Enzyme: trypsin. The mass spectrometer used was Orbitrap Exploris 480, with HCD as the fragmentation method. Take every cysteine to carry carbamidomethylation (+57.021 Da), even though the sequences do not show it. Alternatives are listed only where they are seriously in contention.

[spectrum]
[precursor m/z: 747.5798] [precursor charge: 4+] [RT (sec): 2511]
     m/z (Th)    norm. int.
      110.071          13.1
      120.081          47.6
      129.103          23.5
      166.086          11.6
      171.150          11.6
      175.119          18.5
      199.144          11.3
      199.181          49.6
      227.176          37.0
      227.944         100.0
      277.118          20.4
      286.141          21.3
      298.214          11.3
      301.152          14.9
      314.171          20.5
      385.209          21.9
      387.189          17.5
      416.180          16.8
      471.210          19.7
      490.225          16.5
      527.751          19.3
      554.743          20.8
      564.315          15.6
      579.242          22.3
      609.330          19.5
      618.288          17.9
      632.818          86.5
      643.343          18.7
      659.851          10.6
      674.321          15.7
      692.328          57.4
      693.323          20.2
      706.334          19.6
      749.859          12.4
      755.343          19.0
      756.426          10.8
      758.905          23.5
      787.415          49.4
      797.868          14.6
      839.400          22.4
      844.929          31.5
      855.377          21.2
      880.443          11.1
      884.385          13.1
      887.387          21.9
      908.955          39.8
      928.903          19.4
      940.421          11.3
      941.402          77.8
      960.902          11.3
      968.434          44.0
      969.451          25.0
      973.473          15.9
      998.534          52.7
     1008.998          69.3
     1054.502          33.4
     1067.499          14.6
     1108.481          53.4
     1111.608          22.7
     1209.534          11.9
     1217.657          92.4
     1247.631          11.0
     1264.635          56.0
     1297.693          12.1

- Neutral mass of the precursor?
  Neutral mass: 2986.290 Da; formula: (m/z − 1.00728) × 4.

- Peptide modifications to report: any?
  Yes, the peptide bears oxidation on M10 and oxidation on M14.

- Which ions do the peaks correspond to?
  175.119 y1 +R; 490.225 y4 +AED; 618.288 y5 +Q; 755.343 y6 +H; 884.385 y7 +E; 941.402 y8 +G; 471.210 y8++; 1054.502 y9 +I; 527.751 y9++; 1264.635 y11 +PL; 632.818 y11++; 706.334 y12++ +M[+15.9949]; 749.859 y13++ +S; 887.387 y15++ +DC; 960.902 y16++ +M[+15.9949]; 301.152 b3 +DGK; 416.180 b4 +D; 579.242 b5 +Y; 692.328 b6 +I; 839.400 b7 +F; 968.434 b8 +E; 1067.499 b9 +V; 928.903 y16-CH4SO++; 674.321 b6-H2O; 1108.481 b19-NH3++; 199.181 int LI-CO; 227.176 int LI; 277.118 int FE; 110.071 immonium H; 120.081 immonium F

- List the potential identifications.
  DGKDYIFEVM[+15.9949]DCSM[+15.9949]PLIGEHQAEDR
Conf.: high, 99%

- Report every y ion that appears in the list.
  y1, y4, y5, y6, y7, y8, y9, y11, y12, y13, y15 and y16.

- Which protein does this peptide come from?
  Synapsin-2 (Syn2, A0AAX6QK57, Heterocephalus glaber), residues 368 to 392 (not unique: other genes encoding it, 1).